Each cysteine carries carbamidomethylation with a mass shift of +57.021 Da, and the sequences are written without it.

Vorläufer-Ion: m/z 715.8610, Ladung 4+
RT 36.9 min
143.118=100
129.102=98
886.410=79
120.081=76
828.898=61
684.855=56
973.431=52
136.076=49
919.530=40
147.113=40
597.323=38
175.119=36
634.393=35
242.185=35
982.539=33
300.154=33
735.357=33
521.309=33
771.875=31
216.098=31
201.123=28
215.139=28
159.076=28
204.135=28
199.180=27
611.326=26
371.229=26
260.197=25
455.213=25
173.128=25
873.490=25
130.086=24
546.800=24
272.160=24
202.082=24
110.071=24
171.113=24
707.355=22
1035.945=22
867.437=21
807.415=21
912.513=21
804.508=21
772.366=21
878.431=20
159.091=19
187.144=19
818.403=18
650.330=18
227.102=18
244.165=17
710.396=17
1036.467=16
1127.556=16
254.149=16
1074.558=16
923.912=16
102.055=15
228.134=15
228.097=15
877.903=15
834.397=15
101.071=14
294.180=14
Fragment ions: 102.055 is Imm-E | 110.071 is Imm-H | 120.081 is Imm-F | 129.102 is y1-H2O | 130.086 is y1-NH3 | 147.113 is y1 | 204.135 is y3^2+ | 242.185 is b2 | 254.149 is internal-AVT-H2O | 260.197 is y2 | 272.160 is internal-AVT | 371.229 is b3 | 455.213 is internal-PELD | 521.309 is y4 | 597.323 is b5 | 634.393 is y5 | 807.415 is b7-H2O | 867.437 is y16^2+ | 919.530 is y8 | 1127.556 is b11
Best match: KIEPELDGSSAVTSHDSSTN(deam)GLINFIK (prob. 0.80); or none of these (prob. 0.20)
Precursor neutral mass: 2859.415 Da

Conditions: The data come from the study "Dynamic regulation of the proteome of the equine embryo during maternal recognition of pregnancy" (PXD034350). This one is from Equus caballus. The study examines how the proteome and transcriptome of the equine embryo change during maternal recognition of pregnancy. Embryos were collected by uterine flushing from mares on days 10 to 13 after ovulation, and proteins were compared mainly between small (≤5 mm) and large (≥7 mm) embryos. Embryo samples concentrated on 10K Amicon filters, short SDS-PAGE, in-gel reduction, alkylation, LysC and trypsin digestion; nano-LC on a 50 cm C18 EasySpray column coupled to a Q Exactive HF-X, data-dependent acquisition, MaxQuant analysis. Recorded for this sample: material: embryo (conceptus). Protease used: trypsin. Which fragmentation method? HCD.